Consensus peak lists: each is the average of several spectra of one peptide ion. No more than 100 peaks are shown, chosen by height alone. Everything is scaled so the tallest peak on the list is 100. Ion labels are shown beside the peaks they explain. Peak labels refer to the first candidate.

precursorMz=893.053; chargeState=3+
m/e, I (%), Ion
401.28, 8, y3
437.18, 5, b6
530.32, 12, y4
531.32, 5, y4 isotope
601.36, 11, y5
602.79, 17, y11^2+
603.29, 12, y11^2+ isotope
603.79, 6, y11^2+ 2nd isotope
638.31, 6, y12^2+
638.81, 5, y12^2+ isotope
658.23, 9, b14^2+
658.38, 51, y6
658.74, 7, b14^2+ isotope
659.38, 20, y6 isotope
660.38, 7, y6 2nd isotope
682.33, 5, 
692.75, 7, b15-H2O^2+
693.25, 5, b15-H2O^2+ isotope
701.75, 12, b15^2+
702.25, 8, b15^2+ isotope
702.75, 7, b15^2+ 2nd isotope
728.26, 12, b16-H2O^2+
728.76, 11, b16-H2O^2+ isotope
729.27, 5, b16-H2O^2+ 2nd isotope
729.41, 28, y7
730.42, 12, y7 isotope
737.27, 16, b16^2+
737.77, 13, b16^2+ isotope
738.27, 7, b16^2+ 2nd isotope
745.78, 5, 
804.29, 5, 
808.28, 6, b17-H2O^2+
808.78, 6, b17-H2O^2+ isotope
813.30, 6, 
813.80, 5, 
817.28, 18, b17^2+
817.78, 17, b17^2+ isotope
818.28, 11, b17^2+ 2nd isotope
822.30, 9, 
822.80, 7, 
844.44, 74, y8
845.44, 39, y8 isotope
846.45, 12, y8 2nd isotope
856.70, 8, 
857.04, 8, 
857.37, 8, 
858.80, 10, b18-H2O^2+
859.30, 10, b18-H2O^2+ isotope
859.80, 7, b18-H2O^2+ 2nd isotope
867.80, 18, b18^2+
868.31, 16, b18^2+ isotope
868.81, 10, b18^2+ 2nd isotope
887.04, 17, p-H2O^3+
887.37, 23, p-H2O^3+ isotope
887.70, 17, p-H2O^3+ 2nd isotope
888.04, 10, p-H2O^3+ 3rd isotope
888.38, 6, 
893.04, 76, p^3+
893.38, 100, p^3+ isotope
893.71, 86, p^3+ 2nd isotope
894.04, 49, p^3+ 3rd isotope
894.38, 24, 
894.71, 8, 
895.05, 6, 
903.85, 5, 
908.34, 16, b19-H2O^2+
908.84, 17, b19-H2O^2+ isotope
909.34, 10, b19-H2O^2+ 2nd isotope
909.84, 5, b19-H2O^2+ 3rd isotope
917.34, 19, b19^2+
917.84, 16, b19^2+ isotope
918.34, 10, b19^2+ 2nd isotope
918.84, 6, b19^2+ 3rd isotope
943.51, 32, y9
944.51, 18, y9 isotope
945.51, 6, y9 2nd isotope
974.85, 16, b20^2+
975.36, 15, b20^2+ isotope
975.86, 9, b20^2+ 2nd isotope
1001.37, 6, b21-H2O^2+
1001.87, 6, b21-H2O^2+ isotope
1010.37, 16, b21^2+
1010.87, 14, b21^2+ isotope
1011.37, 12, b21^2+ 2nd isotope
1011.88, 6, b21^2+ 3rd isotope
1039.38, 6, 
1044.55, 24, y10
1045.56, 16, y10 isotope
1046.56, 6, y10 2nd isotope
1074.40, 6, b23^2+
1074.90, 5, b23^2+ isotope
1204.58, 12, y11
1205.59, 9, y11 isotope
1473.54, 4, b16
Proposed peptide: GGGGAHPGYSDDDESAC[Carbamidomethyl]TVDAGAELLR
Estimated probability: 90%
Molecular formula: C108H165N33O45S
Monoisotopic mass: 2676.1358 Da
Share of listed intensity explained: 91%

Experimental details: Sample source (organism): Zea mays. Fragmentation type: CID.